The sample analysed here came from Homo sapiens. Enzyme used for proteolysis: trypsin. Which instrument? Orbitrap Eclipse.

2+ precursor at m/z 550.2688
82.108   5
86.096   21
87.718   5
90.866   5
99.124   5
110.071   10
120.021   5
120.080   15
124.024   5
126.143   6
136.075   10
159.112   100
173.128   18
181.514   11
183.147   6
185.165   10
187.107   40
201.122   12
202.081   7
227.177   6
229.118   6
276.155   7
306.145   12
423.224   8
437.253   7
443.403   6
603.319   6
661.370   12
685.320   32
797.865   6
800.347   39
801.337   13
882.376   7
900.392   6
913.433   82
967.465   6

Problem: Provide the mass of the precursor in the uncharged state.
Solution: Neutral mass: 1098.523 Da; formula: (m/z − 1.00728) × 2.

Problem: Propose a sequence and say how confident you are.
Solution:
  SVLDFDFEK: high, 99%

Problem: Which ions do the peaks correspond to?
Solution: a2 = 159.112, y7 = 913.433, b2 = 187.107, y6 = 800.347, y5 = 685.320, immonium L/I = 86.096, immonium F = 120.080, LD-CO internal = 201.122, y3 = 423.224, y2 = 276.155, LD internal = 229.118